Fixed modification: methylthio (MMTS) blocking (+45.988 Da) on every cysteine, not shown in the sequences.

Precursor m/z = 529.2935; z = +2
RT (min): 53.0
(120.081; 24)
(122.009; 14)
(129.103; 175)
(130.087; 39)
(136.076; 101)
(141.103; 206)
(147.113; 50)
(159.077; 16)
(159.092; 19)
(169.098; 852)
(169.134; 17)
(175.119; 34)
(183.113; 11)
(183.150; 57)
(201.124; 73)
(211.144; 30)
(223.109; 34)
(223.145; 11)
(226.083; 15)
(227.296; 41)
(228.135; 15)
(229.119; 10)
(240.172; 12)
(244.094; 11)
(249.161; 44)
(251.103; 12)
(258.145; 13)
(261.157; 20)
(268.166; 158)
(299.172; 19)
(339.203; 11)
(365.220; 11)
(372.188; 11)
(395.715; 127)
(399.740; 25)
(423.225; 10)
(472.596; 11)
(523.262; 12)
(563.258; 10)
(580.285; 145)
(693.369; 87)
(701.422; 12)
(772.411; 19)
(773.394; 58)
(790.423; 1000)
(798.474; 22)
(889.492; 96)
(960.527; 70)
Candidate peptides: {"PAVPLGANYR": "almost certain, 99%"}
PTMs: none; Chemical formula: C48H76N14O13; Calculated mass: 1056.5716 Da; Cleavages seen: 7 of 9; Observed mass: 1056.572 Da; Stretches of unproven order: A7-Y9
Peaks accounted for: 790.423 = y7, 169.098 = b2, 141.103 = a2, 268.166 = b3, 580.285 = y5, 395.715 = y7^2, 136.076 = imm(Y), 889.492 = y8, 693.369 = y6, 960.527 = y9, 773.394 = y7-NH3, 183.150 = int(PL-CO), 175.119 = y1, 211.144 = int(PL), 523.262 = y4, 240.172 = a3, 365.220 = b4, 339.203 = int(PLGA), 563.258 = y5-NH3

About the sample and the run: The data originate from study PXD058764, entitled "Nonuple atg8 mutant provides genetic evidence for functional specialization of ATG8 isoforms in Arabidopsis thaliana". The sample was taken from Arabidopsis thaliana. Sample conditions: strain: Col-0; material: seedlings, 7-day-old; extract: streptavidin pull-down of biotinylated proteins, on-bead trypsin digest. Peptides were generated by digestion with trypsin. These are HCD spectra acquired on Orbitrap Exploris 480.